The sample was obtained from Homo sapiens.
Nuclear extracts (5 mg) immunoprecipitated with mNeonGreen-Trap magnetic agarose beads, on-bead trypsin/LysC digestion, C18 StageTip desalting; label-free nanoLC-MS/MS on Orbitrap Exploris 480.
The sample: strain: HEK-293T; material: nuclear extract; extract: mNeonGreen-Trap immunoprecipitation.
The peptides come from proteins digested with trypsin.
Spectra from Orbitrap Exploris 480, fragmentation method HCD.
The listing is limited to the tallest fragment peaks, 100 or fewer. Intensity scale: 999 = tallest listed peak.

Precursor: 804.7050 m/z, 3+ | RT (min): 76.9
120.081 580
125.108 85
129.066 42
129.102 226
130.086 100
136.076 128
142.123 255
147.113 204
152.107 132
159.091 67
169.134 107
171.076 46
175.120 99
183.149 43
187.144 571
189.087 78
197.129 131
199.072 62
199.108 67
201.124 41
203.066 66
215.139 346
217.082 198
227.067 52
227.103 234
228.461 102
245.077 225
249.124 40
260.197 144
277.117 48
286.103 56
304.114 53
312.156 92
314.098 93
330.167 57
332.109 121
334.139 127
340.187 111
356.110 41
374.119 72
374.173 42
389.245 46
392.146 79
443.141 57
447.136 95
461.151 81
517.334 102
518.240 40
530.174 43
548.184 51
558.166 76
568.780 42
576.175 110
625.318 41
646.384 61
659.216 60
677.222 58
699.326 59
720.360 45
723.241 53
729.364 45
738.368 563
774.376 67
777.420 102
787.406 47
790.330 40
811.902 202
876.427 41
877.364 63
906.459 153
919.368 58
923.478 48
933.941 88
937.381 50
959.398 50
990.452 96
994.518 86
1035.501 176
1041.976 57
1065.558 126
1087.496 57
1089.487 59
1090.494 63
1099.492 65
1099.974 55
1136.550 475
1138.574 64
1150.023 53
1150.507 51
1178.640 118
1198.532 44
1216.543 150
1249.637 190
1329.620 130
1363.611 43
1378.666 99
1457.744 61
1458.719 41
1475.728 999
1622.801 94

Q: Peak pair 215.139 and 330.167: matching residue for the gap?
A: The spacing of 115.028 matches aspartate (D), whose residue mass is 115.027.

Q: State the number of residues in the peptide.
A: 20 residues in total.

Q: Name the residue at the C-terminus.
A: K (lysine).

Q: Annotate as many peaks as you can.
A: imm. F = 120.08 | y1-18 = 129.10 | y1-17 = 130.09 | y1 = 147.11 | a2 = 187.14 | int TD-28 = 189.09 | b2-18 = 197.13 | int TD-18 = 199.07 | int PE-28 = 199.11 | int DS = 203.07 | b2 = 215.14 | int TD = 217.08 | int ED-18 = 227.07 | int PE = 227.10 | int ED = 245.08 | int EF-28 = 249.12 | y2 = 260.20 | int EF = 277.12 | int TDS-18 = 286.10 | int TDS = 304.11 | b3-18 = 312.16 | int DSE-18 = 314.10 | b3 = 330.17 | int DSE = 332.11 | int PEI = 340.19 | int EDE-18 = 356.11 | int EDE = 374.12 | int EFP = 374.17 | y3 = 389.25 | int DEF = 392.15 | int DSED = 447.14 | int SEDE = 461.15 | y4 = 517.33 | y9(2+) = 568.78 | y10(2+) = 625.32 | y5 = 646.38 | y12-18(2+) = 729.36 | y12(2+) = 738.37 | y6 = 777.42 | y13(2+) = 811.90 | y14(2+) = 876.43 | y7 = 906.46 | b8-18 = 919.37 | y15(2+) = 933.94 | b8 = 937.38 | y8 = 1035.50 | y17(2+) = 1041.98 | y18-18(2+) = 1090.49 | y18(2+) = 1099.49 | y9 = 1136.55 | y19(2+) = 1150.02 | y10 = 1249.64 | y11 = 1378.67 | y12-17 = 1458.72 | y12 = 1475.73 | y13 = 1622.80

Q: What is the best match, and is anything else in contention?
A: LTDSEDEFPEITEEMEKEIK - 99%

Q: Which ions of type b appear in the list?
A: b2, b3 and b8.

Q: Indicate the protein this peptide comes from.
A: Sentrin-specific protease 1 (SENP1, Q9P0U3), residues 413 to 432.

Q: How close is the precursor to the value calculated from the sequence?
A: Using the theoretical m/z of 804.7052, one obtains an error of -0.2 ppm.

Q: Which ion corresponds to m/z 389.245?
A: m/z 389.245: y3, the last 3 residues (EIK), charge 1+.